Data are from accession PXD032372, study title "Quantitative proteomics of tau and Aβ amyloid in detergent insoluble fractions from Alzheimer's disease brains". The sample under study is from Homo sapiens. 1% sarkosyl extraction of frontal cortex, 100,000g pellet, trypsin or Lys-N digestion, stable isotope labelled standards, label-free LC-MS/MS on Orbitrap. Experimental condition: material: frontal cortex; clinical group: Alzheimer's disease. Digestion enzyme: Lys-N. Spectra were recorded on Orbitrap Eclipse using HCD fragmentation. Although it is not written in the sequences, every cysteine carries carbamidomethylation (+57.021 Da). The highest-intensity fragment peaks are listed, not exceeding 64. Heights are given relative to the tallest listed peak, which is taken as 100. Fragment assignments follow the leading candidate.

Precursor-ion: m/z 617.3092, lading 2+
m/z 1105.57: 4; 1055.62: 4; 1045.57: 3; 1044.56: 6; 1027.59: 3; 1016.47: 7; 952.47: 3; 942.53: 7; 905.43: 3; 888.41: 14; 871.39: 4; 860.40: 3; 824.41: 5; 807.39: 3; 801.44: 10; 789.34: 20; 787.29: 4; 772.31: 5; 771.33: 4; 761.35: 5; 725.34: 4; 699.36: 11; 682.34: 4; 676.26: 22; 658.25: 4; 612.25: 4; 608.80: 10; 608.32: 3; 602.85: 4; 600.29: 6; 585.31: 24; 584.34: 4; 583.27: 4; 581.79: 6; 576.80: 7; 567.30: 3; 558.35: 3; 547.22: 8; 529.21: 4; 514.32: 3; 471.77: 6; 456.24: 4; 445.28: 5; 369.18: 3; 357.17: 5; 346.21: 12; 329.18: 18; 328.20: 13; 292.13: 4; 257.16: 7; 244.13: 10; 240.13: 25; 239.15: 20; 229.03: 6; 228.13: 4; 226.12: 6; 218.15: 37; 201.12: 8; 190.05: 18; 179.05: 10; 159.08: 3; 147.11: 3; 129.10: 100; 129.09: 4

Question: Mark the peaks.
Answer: {"b1": 190.05, "y2-17": 201.12, "y2": 218.15, "y3-18": 328.20, "y3-17": 329.18, "y3": 346.21, "internal NEL": 357.17, "b3-64": 369.18, "y4": 445.28, "internal NELV": 456.24, "b4-18": 529.21, "b4": 547.22, "y5": 558.35, "precursor-64^2": 585.31, "precursor-17^2": 608.80, "b5-18": 658.25, "b5": 676.26, "b6-64": 725.34, "a6": 761.35, "b6-18": 771.33, "b6-17": 772.31, "b6": 789.34, "y7": 801.44, "b7-64": 824.41, "b7-17": 871.39, "b7": 888.41, "b8-64": 952.47, "b8": 1016.47, "y9": 1044.56}

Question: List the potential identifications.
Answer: {"[Acetyl]-M[Oxidation]DKNELVQKA": 0.99}

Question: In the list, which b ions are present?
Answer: b1, b4, b5, b6, b7 and b8.

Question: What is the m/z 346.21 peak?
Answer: m/z 346.21 is identified as y3, representing the last 3 residues (QKA), charge 1+.

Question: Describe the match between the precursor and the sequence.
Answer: The computed m/z is 617.3108; the error is therefore -2.6 ppm.

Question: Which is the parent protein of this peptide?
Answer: 14-3-3 protein zeta/delta (YWHAZ, P63104), residues 1 to 10.